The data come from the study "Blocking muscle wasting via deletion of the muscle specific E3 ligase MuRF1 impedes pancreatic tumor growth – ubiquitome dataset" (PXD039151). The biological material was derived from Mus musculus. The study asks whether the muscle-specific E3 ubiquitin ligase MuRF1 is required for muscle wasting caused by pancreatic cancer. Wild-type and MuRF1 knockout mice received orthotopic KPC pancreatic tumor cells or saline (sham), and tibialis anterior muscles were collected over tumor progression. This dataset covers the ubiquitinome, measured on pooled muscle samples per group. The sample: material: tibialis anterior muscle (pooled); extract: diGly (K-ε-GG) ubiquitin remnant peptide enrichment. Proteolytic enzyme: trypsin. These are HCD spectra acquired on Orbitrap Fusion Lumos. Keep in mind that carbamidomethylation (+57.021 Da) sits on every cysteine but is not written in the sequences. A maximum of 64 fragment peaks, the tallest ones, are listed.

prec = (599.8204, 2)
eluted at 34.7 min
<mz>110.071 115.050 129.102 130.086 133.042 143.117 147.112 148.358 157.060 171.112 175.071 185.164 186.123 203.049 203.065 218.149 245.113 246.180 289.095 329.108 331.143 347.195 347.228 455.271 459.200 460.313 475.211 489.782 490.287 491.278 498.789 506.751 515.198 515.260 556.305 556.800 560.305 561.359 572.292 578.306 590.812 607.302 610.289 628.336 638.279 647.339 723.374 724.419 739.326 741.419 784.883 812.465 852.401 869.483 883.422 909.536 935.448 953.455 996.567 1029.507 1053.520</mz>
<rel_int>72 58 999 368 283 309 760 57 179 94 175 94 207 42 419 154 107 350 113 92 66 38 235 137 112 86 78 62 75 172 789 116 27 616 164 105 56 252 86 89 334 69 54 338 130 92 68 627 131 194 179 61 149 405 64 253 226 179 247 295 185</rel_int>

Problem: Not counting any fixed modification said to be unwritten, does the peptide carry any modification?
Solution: The answer is no.

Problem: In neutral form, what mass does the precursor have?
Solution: Applying (m/z − 1.00728) × 2 yields 1197.626 Da.

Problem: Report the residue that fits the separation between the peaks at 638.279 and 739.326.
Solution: With a residue mass of 101.048, threonine (T) matches the gap of 101.047.

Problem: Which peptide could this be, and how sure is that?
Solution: SDSGKYTLTVK (99%)

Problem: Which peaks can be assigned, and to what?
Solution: y1-H2O 129.102; y9^2 498.789; y1 147.112; y6 724.419; b2 203.065; y1-NH3 130.086; y2 246.180; parent-H2O^2 590.812; y8 909.536; y5 561.359; y9 996.567; y3 347.228; b9-H2O 935.448; internal GK 186.123; b9 953.455; a2 175.071; y10^2 556.305; b8 852.401; y8^2 455.271; b7 739.326; b6 638.279; b4-H2O 329.108; y4 460.313; b5 475.211; y9-H2O^2 iso1 490.287; y9-H2O^2 489.782
Probable co-eluting peptide: GLCGAIHSSVAK [z=2] - b2 171.112; y2 218.149; b3 331.143; b5 459.200; y5 491.278; y6 628.336; y7 741.419; y8 812.465; y9 869.483; y10 1029.507